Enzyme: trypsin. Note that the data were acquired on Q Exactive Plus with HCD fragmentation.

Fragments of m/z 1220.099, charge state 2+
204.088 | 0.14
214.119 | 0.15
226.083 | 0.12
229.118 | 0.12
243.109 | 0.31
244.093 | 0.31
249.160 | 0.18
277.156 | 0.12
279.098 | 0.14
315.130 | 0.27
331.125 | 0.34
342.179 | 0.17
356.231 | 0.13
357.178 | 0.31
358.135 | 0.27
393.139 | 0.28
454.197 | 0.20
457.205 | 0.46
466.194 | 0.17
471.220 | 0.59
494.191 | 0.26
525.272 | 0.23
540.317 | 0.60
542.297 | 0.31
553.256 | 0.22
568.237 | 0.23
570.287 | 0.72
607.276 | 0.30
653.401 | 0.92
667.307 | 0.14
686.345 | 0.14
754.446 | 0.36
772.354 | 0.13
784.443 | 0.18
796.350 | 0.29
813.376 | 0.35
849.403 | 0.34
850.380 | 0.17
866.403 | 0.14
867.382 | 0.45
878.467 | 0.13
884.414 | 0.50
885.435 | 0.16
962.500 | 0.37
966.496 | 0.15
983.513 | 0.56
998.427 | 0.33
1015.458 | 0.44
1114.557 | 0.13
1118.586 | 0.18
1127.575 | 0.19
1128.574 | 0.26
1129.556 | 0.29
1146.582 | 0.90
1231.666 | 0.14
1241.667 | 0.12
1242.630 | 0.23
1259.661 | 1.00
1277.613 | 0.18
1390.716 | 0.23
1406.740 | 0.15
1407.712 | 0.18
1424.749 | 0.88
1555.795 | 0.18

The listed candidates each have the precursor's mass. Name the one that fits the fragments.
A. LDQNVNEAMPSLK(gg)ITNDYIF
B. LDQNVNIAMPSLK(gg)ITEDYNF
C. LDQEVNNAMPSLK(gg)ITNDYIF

Answer: A, LDQNVNEAMPSLK(gg)ITNDYIF.

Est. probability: 99%
Labelled peaks: int(PSLK(gg)I) = 653.401; y(11) = 1424.749; b(5) = 570.287; int(PSLK(gg)) = 540.317; b(4) = 471.220; b(8) = 884.414; int(DQNV) = 457.205; b(8)-NH3 = 867.382; b(9) = 1015.458; int(PSLK(gg)IT) = 754.446; b(7) = 813.376; int(TND) = 331.125; b(9)-NH3 = 998.427; a(5) = 542.297; b(3) = 357.178; b(7)-NH3 = 796.350; int(NDY) = 393.139; int(DQN) = 358.135; int(NEA) = 315.130; int(TNDY) = 494.191; y(8) iso1 = 1128.574; b(5)-NH3 = 553.256; b(4)-NH3 = 454.197; y(8) = 1127.575; y(11)-NH3 = 1407.712; y(12) = 1555.795; int(QNV) = 342.179; y(7) = 885.435; y(11)-H2O = 1406.740; b(8)-H2O = 866.403; b(6)-NH3 = 667.307; y(6) = 772.354; b(2) = 229.118